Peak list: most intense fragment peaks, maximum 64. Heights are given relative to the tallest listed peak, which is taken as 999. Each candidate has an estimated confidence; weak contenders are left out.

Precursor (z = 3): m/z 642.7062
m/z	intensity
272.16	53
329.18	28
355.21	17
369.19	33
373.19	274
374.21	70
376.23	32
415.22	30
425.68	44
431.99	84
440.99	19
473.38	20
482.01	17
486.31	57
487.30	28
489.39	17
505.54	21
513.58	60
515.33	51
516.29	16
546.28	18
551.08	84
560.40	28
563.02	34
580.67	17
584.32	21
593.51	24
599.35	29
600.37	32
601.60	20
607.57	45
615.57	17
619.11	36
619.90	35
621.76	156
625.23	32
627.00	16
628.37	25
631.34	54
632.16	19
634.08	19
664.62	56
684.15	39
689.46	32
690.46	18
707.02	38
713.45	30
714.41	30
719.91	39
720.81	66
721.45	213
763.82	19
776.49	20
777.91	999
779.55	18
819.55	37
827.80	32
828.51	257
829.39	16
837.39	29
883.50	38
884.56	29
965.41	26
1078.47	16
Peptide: [+229.1629]-HVLEATYGINIITPR - confident
Intensity explained: 46%
Bond coverage: 7 of 14
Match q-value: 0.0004
Protein: Large subunit GTPase 1 homolog (LSG1, Q9H089)
Organism: Homo sapiens
Neutral mass: 1925.097 Da
Order taken from the database: H1-Y7, P14-R15
Annotation: b12²⁺ (777.91) | y3 (373.19) | b6-H2O²⁺ (431.99) | b8²⁺ (551.08) | y3 isotope (374.21) | y4 (486.31) | y2 (272.16) | b9²⁺ (607.57) | y8 (883.50) | y6 (713.45) | y5 (599.35)

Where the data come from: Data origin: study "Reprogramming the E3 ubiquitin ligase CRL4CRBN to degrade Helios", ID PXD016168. The sample under study is from Homo sapiens. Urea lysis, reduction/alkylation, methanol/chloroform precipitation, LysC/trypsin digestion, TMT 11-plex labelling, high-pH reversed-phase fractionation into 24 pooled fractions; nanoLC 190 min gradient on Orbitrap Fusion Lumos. Sample conditions: run type: fraction series; strain: Jurkat; material: cells; health: T-cell acute lymphoblastic leukemia cell line; time: 4 hours; tmt channels: vehicle (DMSO) x3, ALV1 1 µM, ALV2 1 µM; fraction: 1. Proteins were digested with trypsin. Tandem mass spectra were obtained on Orbitrap Fusion Lumos by means of CID fragmentation. Fragment m/z values are accurate only to about 0.5.